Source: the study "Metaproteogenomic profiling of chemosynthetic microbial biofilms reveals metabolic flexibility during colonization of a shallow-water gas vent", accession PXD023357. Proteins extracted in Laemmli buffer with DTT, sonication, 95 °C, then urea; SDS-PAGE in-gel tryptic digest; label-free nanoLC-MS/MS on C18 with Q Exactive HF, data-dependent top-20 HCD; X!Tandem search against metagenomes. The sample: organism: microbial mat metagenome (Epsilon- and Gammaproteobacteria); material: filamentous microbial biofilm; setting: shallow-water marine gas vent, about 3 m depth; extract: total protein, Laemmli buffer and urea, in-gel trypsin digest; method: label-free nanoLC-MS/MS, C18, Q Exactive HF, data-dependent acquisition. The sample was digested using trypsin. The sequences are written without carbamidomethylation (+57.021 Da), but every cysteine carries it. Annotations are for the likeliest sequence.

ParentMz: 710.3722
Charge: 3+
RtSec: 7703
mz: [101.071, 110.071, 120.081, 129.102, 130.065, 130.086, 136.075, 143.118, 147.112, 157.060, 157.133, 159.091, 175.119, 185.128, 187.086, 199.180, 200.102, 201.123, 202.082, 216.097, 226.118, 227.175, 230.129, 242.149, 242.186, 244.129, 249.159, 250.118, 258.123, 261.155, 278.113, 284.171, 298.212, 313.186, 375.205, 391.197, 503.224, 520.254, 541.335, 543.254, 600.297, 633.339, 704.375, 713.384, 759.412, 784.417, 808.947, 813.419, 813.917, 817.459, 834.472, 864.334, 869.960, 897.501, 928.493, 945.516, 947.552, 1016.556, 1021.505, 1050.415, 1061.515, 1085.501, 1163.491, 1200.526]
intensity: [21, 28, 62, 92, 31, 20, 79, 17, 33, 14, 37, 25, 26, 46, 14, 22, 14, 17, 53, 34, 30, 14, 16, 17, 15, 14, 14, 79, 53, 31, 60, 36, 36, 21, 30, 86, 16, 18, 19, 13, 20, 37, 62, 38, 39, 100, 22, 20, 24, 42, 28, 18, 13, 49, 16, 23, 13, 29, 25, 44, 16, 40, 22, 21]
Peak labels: 110.071 -> immonium H; 129.102 -> y1-H2O; 130.086 -> y1-NH3; 136.075 -> immonium Y; 147.112 -> y1; 200.102 -> y3^2; 250.118 -> a2; 278.113 -> b2; 284.171 -> y2; 298.212 -> internal LIA; 391.197 -> b3; 543.254 -> y10^2; 704.375 -> p-H2O^3; 813.419 -> y15^2; 813.917 -> y15^2 iso1; 869.960 -> y16^2; 1021.505 -> y10-CH4SO; 1085.501 -> y10; 1200.526 -> y11
Proposed sequence: NYLIALLKDPAM(+15.99)ASNVDHK
Reliability: 0.55
Also possible: NYLIALIKDPAM(+15.99)ASNVDHK [0.45]
The I/L forms fit the peaks equally well.